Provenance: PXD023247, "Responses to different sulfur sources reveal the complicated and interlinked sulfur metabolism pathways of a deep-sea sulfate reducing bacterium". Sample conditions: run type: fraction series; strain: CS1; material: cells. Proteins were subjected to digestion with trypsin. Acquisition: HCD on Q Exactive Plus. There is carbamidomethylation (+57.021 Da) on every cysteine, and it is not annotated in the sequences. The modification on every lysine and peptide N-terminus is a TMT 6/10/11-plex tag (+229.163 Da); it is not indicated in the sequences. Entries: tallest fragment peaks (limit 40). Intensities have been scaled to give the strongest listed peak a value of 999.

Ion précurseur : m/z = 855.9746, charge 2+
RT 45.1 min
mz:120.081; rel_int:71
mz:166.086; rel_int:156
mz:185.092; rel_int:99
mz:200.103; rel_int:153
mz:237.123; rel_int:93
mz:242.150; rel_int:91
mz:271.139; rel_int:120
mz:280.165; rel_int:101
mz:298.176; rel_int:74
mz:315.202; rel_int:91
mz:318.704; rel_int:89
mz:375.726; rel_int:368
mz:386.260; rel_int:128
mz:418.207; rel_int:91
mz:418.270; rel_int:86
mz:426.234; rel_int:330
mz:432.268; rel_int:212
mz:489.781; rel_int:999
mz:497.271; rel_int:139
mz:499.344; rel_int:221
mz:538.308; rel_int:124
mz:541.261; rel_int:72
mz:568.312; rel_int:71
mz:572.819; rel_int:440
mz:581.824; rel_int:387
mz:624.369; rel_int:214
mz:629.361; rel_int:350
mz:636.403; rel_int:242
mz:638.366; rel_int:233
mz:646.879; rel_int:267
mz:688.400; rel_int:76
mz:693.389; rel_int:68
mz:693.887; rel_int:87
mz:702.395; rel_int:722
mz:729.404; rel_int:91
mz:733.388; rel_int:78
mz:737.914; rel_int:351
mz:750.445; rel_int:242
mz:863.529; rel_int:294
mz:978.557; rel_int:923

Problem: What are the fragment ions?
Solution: y1 = 166.086, y2 = 237.123, y7 = 733.388, b2 = 386.260, b3 = 499.344, b4 = 636.403, b5 = 750.445, b6 = 863.529, b7 = 978.557, b7^2+ = 489.781, b8^2+ = 538.308, b9^2+ = 581.824, b10^2+ = 638.366, b11^2+ = 702.395, b12^2+ = 737.914, y4-H2O = 418.207, b9-H2O^2+ = 572.819, b10-H2O^2+ = 629.361, b11-H2O^2+ = 693.389, b11-NH3^2+ = 693.887, b12-NH3^2+ = 729.404, internal PS = 185.092, internal QA = 200.103, internal LQ = 242.150, internal QAA = 271.139, internal PSL-H2O = 280.165, internal PSL = 298.176, internal PSLQ = 426.234, internal PSLQA = 497.271, internal PSLQAA = 568.312, imm. F = 120.081

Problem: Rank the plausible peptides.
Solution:
1) GVIHNIDPSLQAAF	firm

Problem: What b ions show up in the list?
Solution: b2, b3, b4, b5, b6, b7, b8, b9, b10, b11 and b12.

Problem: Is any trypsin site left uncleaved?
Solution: There are none.

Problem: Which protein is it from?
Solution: Ribonuclease G (DQK91_10125, A0A6P1ZGU9), residues 51 to 64; number of other genes with the same peptide: 1.